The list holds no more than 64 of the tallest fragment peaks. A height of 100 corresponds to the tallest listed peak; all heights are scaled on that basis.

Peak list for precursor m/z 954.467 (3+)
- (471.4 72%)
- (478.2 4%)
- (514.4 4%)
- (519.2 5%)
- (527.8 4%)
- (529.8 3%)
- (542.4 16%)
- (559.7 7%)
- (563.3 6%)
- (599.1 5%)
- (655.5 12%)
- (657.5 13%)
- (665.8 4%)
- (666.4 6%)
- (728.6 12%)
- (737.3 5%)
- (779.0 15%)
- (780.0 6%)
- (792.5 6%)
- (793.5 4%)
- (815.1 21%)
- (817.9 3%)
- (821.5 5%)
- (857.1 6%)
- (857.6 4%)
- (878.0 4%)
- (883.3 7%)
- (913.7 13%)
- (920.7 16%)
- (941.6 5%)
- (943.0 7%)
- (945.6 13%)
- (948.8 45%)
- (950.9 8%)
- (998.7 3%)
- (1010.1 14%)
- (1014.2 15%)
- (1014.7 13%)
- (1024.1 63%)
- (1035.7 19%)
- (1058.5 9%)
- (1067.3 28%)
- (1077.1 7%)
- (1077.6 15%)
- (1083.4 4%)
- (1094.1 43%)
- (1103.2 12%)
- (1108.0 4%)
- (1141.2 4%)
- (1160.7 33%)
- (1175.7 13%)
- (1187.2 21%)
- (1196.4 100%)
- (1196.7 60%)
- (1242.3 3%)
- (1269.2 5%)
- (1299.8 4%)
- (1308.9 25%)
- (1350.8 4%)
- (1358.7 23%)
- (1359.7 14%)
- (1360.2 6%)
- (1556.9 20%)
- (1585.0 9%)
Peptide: TIIGGAPVTQAFADQIGADGYSADAPGAVK
How sure: highly likely, 90%
PTMs: none
Chemical formula: C126H197N33O43
Calculated mass: 2860.4243 Da
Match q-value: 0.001
Peak identities: 471.4 is y5; 542.4 is y6; 657.5 is y7; 728.6 is y8; 948.8 is p-H2O^3; 1024.1 is b21^2; 1035.7 is y11; 1077.1 is y22^2; 1094.1 is b23-H2O^2; 1103.2 is b23^2; 1160.7 is b24^2; 1187.2 is b25-H2O^2; 1196.4 is b25^2; 1299.8 is b28-H2O^2; 1308.9 is b28^2

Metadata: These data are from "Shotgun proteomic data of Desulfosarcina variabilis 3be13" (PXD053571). The origin of the sample is Desulfosarcina variabilis str. Montpellier. Sample details: strain: 3be13; material: cell pellet. Proteolysis: trypsin. Recorded on Bruker Daltonics amaZon series. Fragment masses are of low resolution, good to about 0.5 m/z.